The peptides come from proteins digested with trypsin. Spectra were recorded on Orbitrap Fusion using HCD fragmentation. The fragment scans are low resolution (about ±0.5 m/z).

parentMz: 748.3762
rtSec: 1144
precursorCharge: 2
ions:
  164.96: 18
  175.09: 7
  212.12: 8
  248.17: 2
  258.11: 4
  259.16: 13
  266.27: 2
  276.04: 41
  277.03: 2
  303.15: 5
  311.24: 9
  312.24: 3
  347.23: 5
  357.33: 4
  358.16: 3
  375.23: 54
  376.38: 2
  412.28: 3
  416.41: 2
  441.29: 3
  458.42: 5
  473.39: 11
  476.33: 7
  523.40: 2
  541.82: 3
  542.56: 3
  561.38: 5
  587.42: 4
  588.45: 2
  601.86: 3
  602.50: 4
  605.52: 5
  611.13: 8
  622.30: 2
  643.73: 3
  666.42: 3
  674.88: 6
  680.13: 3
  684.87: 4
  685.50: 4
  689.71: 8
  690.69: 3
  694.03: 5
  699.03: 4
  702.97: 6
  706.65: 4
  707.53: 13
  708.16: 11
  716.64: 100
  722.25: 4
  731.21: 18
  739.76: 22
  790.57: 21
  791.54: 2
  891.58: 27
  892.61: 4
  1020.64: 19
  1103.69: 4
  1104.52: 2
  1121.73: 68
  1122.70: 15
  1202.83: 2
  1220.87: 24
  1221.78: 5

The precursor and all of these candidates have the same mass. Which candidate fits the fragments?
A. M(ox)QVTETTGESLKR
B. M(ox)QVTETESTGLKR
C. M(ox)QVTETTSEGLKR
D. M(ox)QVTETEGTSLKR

Answer: C
b and y ion matches: 17 for A, 17 for B, 19 for C and 17 for D.

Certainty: 99%
Ions assigned: y1 = 175.09 | a2 = 248.17 | b2-H2O = 258.11 | b2-NH3 = 259.16 | b2 = 276.04 | a3 = 347.23 | b3-H2O = 357.33 | b3 = 375.23 | b3 isotope = 376.38 | y3 = 416.41 | b4-H2O = 458.42 | y4 = 473.39 | b4 = 476.33 | y10^2+ = 561.38 | b5-H2O = 587.42 | y5 = 602.50 | y11^2+ = 611.13 | precursor-H2O^2+ = 739.76 | y7 = 790.57 | y7 isotope = 791.54 | y8 = 891.58 | y8 isotope = 892.61 | y9 = 1020.64 | y10-H2O = 1103.69 | y10-H2O isotope = 1104.52 | y10 = 1121.73 | y10 isotope = 1122.70 | y11-H2O = 1202.83 | y11 = 1220.87 | y11 isotope = 1221.78